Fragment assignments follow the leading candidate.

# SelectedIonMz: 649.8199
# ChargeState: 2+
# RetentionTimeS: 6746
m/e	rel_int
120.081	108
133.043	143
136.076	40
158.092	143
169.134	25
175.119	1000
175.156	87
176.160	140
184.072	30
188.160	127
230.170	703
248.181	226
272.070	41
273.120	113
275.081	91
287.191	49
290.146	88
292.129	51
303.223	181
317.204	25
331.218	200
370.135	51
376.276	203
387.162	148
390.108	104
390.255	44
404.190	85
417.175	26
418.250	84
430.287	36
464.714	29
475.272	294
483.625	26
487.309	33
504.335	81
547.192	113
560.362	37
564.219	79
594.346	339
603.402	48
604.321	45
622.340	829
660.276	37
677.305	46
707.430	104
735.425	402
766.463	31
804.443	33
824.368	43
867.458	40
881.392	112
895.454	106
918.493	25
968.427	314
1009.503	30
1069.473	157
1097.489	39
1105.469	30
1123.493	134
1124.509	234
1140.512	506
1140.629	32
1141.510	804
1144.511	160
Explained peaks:
y1 +R: 175.119
y2 +D: 290.146
y3 +N: 404.190
y4 +C[Carbamidomethyl]: 564.219
y5 +L: 677.305
y6 +F: 824.368
y7 +G: 881.392
y8 +S: 968.427
b1 +[TMT6plex]-T: 331.218
b2 +S: 418.250
b3 +G: 475.272
b4 +F: 622.340
b5 +L: 735.425
b6 +C[Carbamidomethyl]: 895.454
b7 +N: 1009.503
y1-NH3: 158.092
y2-NH3: 273.120
y3-NH3: 387.162
y4-NH3: 547.192
y5-NH3: 660.276
a1: 303.223
a2: 390.255
a4: 594.346
a5: 707.430
a6: 867.458
internal-C[Carbamidomethyl]N: 275.081
internal-SGF: 292.129
internal-C[Carbamidomethyl]ND: 390.108
immonium F: 120.081
immonium C(cam): 133.043
cleaved tag: 230.170
Rank 1: [TMT6plex]-TSGFLC[Carbamidomethyl]NDR
Confidence: 99%
PTMs: a TMT 6/10/11-plex tag on the N-terminus and carbamidomethylation on C6 | Molecular formula: C51[13C]4H88N15[15N]O18S | Calculated monoisotopic mass: 1297.6288 Da | Error: -2.7 ppm | Cleavages seen: 8 of 8 | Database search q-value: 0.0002 | Source protein: Integrin beta-4 (ITGB4, P16144) | Protein's organism: Homo sapiens | Precursor neutral mass: 1297.625 Da | Order not fixed by the main ion series: none

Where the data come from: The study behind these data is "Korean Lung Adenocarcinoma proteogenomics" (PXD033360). Species of origin: Homo sapiens. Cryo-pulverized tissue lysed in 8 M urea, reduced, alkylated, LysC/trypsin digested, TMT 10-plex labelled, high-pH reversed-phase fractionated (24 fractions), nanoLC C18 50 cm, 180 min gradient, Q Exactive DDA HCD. Conditions of this sample: material: lung tissue; clinical group: never-smoker lung adenocarcinoma without EGFR or ALK alteration; extract: tryptic peptides, high-pH reversed-phase fraction, global proteome; fraction: 19. The proteins were cleaved with trypsin. Instrument: Q Exactive (fragmentation by HCD).